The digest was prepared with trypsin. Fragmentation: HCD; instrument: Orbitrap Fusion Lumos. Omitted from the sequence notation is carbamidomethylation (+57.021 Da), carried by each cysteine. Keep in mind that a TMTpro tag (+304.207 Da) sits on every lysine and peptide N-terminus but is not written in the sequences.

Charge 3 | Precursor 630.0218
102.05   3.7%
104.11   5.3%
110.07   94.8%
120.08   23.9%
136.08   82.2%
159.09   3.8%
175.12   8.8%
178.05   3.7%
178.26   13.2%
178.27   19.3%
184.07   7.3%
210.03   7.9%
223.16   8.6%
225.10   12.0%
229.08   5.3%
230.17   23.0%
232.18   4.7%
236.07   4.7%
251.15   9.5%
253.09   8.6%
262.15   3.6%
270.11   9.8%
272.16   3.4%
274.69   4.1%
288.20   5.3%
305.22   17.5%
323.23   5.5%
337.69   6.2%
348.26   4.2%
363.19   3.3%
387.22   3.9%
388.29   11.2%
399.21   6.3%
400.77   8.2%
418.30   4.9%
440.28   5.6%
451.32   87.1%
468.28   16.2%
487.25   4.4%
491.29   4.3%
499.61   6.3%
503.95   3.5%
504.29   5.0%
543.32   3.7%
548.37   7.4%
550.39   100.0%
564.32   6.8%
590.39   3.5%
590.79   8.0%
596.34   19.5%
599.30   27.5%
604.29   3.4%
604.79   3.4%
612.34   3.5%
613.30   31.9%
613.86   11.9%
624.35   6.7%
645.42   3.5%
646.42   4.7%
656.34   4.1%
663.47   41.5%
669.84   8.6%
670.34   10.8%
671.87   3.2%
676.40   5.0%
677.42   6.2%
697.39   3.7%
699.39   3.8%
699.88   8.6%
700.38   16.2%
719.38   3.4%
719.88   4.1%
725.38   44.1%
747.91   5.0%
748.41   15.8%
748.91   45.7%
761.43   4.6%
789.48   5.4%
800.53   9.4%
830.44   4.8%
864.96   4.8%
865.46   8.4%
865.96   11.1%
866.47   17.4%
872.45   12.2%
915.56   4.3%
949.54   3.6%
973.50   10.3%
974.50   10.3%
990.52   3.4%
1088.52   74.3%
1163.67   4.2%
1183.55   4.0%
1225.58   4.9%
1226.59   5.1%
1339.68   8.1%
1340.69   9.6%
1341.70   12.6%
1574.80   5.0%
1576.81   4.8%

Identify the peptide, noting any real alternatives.
YQEFTDHLVK [confident, 99%]

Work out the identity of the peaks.
y1 (451.32), y2 (550.39), y3 (663.47), y4 (800.53), y4^2 (400.77), y5 (915.56), y7 (1163.67), b1 (468.28), b2 (596.34), b3 (725.38), b4 (872.45), b5 (973.50), b6 (1088.52), b7 (1225.58), b7^2 (613.30), b8^2 (669.84), b9^2 (719.38), b7-18^2 (604.29), a1 (440.28), a3 (697.39), int. HL-28 (223.16), int. DH-28 (225.10), int. HL (251.15), int. DH (253.09), E immonium (102.05), H immonium (110.07), F immonium (120.08), Y immonium (136.08), whole tag (305.22), b7-18^2 13C (604.79), b8^2 13C (670.34), b9^2 13C (719.88), b5 13C (974.50), b7 13C (1226.59)

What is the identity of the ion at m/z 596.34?
The peak at m/z 596.34 is assigned to b2, which represents the first 2 residues (YQ), charge 1+.

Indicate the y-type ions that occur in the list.
y1, y2, y3, y4, y5 and y7.

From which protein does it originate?
Small ribosomal subunit protein uS5 (Rps2, P25444), residues 266 to 275.

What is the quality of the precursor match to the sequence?
The computed m/z is 630.0202; the error is therefore +2.6 ppm.